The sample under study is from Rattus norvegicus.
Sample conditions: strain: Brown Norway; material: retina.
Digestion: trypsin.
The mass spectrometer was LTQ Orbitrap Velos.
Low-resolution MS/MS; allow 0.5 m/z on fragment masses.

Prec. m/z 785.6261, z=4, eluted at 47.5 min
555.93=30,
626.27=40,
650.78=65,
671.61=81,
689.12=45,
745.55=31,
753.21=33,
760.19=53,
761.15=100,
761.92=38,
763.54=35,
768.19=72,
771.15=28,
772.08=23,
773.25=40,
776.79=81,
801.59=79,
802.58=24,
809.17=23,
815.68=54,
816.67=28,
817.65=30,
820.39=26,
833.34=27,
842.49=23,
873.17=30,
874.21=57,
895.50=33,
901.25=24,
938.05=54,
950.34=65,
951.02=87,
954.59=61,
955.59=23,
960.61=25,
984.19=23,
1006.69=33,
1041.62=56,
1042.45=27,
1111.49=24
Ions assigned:
* 626.27 = y4
* 671.61 = y16+++
* 760.19 = y12++
* 763.54 = y5
* 815.68 = y20+++
* 820.39 = y6
* 842.49 = b6-NH3
* 938.05 = y15++
* 950.34 = y23+++
* 1006.69 = y16++
* 1111.49 = b9-NH3 or b18++
First choice: QYFEKYPGDHELLWEVEGVGHWHQR (very strong)
Mods: none; Formula: C146H199N39O40; Error: +0.5 ppm; Backbone bonds with an ion: 8 of 24; Protein's organism: Rattus norvegicus; Stretches of unproven order: Q1-Y2, F3-K5, Y6-D9, E11-L13, W14-V19, W22-R25